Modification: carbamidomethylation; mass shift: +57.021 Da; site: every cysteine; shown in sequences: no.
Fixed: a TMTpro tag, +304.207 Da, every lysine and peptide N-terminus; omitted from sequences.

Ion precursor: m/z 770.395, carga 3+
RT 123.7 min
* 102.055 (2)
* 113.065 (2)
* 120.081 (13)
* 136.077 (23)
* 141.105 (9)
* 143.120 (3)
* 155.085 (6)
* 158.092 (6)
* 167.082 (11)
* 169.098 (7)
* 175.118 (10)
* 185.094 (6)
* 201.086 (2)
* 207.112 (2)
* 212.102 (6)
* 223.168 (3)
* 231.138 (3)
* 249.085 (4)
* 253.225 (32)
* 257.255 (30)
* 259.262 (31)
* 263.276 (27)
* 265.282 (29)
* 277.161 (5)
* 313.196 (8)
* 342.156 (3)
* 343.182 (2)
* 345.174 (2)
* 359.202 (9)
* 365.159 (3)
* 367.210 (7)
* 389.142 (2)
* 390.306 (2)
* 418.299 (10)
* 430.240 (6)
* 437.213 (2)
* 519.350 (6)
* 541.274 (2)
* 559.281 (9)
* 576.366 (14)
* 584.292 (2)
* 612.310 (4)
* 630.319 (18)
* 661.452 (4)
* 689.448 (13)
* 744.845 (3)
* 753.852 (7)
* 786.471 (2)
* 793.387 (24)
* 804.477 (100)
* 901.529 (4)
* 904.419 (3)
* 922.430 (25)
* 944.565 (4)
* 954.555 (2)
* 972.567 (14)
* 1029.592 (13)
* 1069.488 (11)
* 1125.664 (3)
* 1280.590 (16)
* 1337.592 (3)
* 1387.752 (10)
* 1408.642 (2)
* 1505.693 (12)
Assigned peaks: 102.055 is imm E, 120.081 is imm F, 136.077 is imm Y, 158.092 is y1-NH3, 169.098 is internal-PA, 175.118 is y1, 201.086 is internal-AE, 207.112 is y4-NH3++, 212.102 is internal-PN, 359.202 is y3, 390.306 is a1, 418.299 is b1, 430.240 is y4, 437.213 is internal-PAGPN, 519.350 is b2, 541.274 is y5-H2O, 559.281 is y5, 576.366 is b3, 612.310 is y6-H2O, 630.319 is y6, 661.452 is a4, 689.448 is b4, 744.845 is y14-NH3++, 786.471 is b5-H2O, 793.387 is y7, 804.477 is b5, 901.529 is b6, 904.419 is y8-H2O, 922.430 is y8, 944.565 is a7, 954.555 is b7-H2O, 972.567 is b7, 1029.592 is b8, 1069.488 is y9, 1280.590 is y11, 1337.592 is y12, 1387.752 is b11, 1408.642 is y13, 1505.693 is y14
Assignment: ITGLDPAGPNFEYAEAPSR
P(correct): 0.99
Mods: only the fixed ones | Elemental formula: C97[13C]7H158N24[15N]2O33 | Calculated mass: 2308.1660 Da | Cleavages seen: 16 of 18 | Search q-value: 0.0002 | Measured neutral mass: 2308.163 Da

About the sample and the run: Species sampled: Cricetulus griseus. Experimental condition: run type: fraction series; strain: CHO-K1 GS; material: cells; extract: tryptic peptides, high pH reversed-phase fraction; fraction: fraction 2. The proteins had been digested by trypsin. Measured on timsTOF Pro.